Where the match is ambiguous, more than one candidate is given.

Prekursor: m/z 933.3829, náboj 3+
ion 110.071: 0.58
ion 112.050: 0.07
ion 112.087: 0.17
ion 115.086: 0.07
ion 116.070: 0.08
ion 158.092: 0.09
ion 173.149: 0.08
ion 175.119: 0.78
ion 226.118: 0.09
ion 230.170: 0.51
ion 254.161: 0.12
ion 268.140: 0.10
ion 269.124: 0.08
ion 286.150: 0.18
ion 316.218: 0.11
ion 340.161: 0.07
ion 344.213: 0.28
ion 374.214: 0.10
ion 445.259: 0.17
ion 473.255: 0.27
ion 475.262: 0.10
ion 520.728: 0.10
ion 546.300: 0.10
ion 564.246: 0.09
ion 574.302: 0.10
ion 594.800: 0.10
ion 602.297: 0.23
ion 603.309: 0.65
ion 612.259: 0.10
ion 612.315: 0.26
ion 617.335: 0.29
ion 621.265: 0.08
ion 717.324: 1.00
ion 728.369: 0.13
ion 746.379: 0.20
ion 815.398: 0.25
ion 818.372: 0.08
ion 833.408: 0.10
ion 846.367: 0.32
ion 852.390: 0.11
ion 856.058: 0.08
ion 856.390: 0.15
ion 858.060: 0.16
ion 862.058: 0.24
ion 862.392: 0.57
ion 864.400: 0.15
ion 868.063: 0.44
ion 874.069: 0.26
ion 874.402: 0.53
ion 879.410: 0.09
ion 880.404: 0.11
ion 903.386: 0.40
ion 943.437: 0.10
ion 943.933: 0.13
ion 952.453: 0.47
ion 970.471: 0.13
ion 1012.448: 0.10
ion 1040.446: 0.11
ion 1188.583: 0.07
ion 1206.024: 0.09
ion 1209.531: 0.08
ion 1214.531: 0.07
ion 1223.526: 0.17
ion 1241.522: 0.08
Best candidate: [TMT6plex]-NEEDEGHSNS[Phospho]S[Phospho]PRHSEAATAQR
P(correct): 0.75
Could also be: [TMT6plex]-NEEDEGHSNSS[Phospho]PRHS[Phospho]EAATAQR, probability 0.15
Protein match: Heterogeneous nuclear ribonucleoprotein D0 (HNRNPD, Q14103) | Position in protein: 73-94 | Taxon: Homo sapiens | Measured neutral mass: 2797.127 Da
Labelled peaks (first sequence): imm H at 110.071; imm R-NH3 at 112.087; y1-NH3 at 158.092; y1 at 175.119; cleaved tag at 230.170; int(PR) at 254.161; y2-NH3 at 286.150; a1 at 316.218; b1 at 344.213; y3 at 374.214; a2 at 445.259; b2 at 473.255; y4 at 475.262; b7²⁺ at 520.728; y5 at 546.300; b8²⁺ at 564.246; a3 at 574.302; b3 at 602.297; y11-H2O²⁺ at 603.309; b9-H2O²⁺ at 612.259; y11²⁺ at 612.315; y6 at 617.335; b9²⁺ at 621.265; b4 at 717.324; y7-H2O at 728.369; y7 at 746.379; y8-H2O at 815.398; a5 at 818.372; y8 at 833.408; b5 at 846.367; b6 at 903.386; y9-H2O at 952.453; y9 at 970.471; a7 at 1012.448; b7 at 1040.446; b9 at 1241.522

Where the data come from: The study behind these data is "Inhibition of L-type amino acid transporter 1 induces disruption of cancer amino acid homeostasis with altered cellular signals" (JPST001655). Sample: Homo sapiens. The sample: material: biliary tract cancer cells; strain: KKU-100; time: 15 min; extract: Fe(III)-IMAC phosphopeptide enrichment. Digested with trypsin. These spectra were measured on Q Exactive.